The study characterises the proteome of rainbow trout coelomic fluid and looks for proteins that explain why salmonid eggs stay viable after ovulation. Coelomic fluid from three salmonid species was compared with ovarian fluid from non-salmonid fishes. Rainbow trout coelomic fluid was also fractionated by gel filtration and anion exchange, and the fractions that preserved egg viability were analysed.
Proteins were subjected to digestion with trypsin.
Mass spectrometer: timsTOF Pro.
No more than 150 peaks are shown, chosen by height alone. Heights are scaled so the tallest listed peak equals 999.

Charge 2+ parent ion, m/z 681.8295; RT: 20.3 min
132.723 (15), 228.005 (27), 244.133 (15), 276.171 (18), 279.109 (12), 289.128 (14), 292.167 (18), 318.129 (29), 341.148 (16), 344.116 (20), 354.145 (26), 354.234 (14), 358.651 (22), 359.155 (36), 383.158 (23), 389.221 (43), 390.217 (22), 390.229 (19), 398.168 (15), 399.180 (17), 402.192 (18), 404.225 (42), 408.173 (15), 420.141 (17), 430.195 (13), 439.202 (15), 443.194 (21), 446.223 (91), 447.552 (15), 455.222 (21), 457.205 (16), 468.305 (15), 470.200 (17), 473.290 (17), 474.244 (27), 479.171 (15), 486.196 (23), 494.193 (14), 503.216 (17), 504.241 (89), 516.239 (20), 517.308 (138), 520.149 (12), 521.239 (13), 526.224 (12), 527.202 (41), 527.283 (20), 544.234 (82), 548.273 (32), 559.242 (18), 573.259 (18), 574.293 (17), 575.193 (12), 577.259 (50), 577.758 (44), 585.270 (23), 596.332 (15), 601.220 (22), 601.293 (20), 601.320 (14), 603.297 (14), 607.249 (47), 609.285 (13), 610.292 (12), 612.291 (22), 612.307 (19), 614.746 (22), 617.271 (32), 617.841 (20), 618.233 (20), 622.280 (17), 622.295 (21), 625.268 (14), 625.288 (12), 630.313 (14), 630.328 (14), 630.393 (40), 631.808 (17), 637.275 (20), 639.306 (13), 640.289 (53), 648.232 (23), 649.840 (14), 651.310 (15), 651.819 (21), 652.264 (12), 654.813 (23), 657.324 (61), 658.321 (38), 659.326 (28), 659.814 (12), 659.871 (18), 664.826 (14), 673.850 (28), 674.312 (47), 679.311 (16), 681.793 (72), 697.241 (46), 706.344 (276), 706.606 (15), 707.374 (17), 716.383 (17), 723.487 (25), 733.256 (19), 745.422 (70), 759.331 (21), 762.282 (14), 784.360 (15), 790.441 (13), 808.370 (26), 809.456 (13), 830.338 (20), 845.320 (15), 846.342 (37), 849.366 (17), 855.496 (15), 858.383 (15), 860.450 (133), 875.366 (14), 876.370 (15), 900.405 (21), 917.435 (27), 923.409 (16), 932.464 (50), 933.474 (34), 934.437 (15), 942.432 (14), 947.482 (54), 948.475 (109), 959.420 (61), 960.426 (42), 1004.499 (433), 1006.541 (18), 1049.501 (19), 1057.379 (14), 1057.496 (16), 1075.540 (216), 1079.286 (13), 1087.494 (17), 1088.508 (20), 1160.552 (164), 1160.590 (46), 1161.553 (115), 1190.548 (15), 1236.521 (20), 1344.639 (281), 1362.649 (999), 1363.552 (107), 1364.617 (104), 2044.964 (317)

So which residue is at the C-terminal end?
Arginine, i.e. R.

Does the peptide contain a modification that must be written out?
No reportable modification.

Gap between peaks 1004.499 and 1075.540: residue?
Subtraction gives 71.041, which matches the residue mass of alanine (A) (71.037).

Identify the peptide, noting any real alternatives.
* TGEAGSDDILQTR (99%)

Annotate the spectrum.
y(2): 276.171
b(4)-H2O: 341.148
b(4): 359.155
b(5)-H2O: 398.168
y(3): 404.225
y(8)++: 474.244
b(6): 503.216
y(4): 517.308
b(7): 618.233
y(12)-H2O++: 622.295
y(5): 630.393
b(8): 733.256
y(6): 745.422
b(9): 846.342
y(7): 860.450
y(8): 947.482
b(10): 959.420
b(10) M+1: 960.426
y(9): 1004.499
y(10): 1075.540
b(11): 1087.494
prec: 1362.649

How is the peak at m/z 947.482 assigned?
At m/z 947.482 the ion is y(8), which denotes the last 8 residues (SDDILQTR), charge 1+.

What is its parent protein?
Ubiquitin-like-conjugating enzyme ATG3 (LOC110495621, A0A8C7NZ14, Oncorhynchus mykiss), residues 188 to 200 (shared; other genes: 5).

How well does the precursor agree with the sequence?
The calculated m/z is 681.8284, so the error is +1.6 ppm.

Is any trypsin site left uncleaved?
No site was missed.